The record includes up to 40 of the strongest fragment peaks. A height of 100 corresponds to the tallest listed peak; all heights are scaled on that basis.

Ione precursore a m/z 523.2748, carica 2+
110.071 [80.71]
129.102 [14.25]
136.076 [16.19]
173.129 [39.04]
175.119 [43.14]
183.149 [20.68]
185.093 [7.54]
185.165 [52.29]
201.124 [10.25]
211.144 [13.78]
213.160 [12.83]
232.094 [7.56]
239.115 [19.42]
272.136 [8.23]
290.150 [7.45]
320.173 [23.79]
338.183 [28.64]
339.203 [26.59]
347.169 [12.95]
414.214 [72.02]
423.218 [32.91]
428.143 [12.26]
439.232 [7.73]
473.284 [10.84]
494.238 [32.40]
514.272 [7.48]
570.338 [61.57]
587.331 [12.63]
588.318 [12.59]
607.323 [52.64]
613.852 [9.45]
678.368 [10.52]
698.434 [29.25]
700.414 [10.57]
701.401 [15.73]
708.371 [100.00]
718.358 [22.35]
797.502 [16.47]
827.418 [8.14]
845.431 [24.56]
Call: SLHTLFGDR [0.99]
Mods: none
Calculated monoisotopic mass: 1044.5352 Da
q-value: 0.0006
Protein match: Albumin (ALB, A0A6J2DJK1)
Location: 89-97
Organism: Zalophus californianus
Order not fixed by the main ion series: S1-L2
Identified fragments: immonium H (110.071); a2 (173.129); y1 (175.119); b2 (201.124); internal HT (239.115); y2-H2O (272.136); y2 (290.150); b3-H2O (320.173); b3 (338.183); y3 (347.169); y7-H2O++ (414.214); y7++ (423.218); b4 (439.232); y4 (494.238); parent-H2O++ (514.272); y5 (607.323); y6 (708.371); y7-H2O (827.418); y7 (845.431)
Probable second peptide in the scan: SGSLLNNAIR, 2+, precursor 522.79. Ions: b3 (232.094); y4 (473.284); y5 (587.331); y6 (700.414)

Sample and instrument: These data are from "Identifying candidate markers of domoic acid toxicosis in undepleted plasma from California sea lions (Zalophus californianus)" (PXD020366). The sample analysed here came from Zalophus californianus. Sample details: material: plasma, undepleted. Proteins were subjected to digestion with trypsin. MS/MS acquired on Orbitrap Fusion Lumos.